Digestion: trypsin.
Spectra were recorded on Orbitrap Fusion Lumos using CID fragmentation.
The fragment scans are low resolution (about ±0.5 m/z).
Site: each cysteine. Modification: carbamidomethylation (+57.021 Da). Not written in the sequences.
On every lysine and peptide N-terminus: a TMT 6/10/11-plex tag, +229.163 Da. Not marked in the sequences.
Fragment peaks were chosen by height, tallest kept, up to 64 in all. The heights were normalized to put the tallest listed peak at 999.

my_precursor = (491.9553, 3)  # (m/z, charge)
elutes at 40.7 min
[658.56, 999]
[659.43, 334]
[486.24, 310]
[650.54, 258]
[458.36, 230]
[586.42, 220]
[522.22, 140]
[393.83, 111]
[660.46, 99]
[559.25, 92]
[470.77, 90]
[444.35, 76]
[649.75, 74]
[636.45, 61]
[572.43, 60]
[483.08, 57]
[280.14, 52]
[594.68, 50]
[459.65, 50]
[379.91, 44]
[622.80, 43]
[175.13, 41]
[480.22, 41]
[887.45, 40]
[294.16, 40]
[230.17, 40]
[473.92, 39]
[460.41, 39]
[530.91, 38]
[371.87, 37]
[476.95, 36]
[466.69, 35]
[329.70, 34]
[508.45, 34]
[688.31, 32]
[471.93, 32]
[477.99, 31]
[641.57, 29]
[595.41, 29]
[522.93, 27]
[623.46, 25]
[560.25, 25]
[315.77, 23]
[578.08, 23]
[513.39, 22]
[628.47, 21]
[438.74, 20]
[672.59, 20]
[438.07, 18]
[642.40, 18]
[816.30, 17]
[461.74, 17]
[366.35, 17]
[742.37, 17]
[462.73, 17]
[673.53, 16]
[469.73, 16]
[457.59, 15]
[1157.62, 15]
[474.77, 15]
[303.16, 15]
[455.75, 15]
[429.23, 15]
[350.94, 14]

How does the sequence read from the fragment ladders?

In neutral form, the 3+ precursor at m/z 491.9553 has a mass of 1472.844 Da.

y series, C-terminal residue first, counted from water plus a proton (19.018):
y1 175.13: +156.11 = R
y 559.25: +384.12 = unidentified residues
y 688.31: +129.06 = E
y 887.45: +199.14 = a gap, perhaps A + Q
Last y ion to MH+: 586.40 = K(+229.16) with the terminal +229.16

The steps fix K{199.14}E{384.12}R, where a mass stands for residues that they leave open.

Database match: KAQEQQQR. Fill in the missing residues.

AQ weighs 199.096, for the gap of 199.14.
QQQ weighs 384.176, for the gap of 384.12.
The peptide's calculated mass is 1472.847 Da.

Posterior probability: 0.99
Peak labels: 175.13 = y1, 280.14 = y4(2+), 393.83 = b3(2+), 444.35 = y7(2+), 458.36 = b4(2+), 486.24 = parent-18(3+), 522.22 = b5(2+), 559.25 = y4, 560.25 = y4 isotope, 586.42 = b6(2+), 650.54 = b7(2+), 658.56 = b2, 659.43 = b2 isotope, 688.31 = y5, 887.45 = y7